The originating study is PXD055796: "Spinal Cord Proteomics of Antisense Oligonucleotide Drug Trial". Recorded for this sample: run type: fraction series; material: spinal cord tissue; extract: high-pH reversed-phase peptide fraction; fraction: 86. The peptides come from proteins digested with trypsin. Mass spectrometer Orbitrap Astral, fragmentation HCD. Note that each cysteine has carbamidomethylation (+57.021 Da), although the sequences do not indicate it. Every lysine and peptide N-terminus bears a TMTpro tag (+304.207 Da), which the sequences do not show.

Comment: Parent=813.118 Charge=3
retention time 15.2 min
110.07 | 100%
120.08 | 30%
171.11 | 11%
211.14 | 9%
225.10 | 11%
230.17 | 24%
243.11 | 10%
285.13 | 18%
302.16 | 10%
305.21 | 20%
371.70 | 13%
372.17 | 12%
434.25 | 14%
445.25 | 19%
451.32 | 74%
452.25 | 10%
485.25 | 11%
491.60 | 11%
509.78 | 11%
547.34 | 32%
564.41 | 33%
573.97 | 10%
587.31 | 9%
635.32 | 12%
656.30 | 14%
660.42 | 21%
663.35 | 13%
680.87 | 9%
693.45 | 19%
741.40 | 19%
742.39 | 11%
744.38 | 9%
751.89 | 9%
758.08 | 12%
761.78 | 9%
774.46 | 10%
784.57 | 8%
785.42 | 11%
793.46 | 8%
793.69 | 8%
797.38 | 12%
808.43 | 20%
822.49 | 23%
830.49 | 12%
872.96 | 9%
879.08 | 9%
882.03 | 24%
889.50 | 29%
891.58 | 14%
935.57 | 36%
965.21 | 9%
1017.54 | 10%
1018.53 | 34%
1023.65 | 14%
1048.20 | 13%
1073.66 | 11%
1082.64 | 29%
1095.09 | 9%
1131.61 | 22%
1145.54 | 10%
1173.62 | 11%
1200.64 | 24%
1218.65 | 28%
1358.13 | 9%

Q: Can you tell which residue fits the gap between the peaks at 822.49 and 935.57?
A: The two peaks differ by 113.08; this matches leucine or isoleucine (L/I), residue mass 113.08.

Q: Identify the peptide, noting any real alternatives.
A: ELINN(deam)ELSHFLEEIK - 0.98

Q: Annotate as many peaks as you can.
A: immonium H (110.07); immonium F (120.08); internal SH (225.10); internal HF (285.13); whole tag (305.21); internal LEE (372.17); b1 (434.25); y1 (451.32); internal LSHF (485.25); b2 (547.34); y2 (564.41); b3 (660.42); y3 (693.45); b10++ (751.89); b4 (774.46); b11++ (808.43); y4 (822.49); b12++ (872.96); b5 (889.50); y5 (935.57); b6 (1018.53); y6 (1082.64); b7 (1131.61); b8-H2O (1200.64); b8 (1218.65)

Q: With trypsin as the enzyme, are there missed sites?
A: Zero missed sites.

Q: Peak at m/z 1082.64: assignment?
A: The peak at m/z 1082.64 belongs to y6, i.e. the last 6 residues (FLEEIK), charge 1+.

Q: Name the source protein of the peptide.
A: Protein S100-B (S100B, P04271), residues 35 to 49.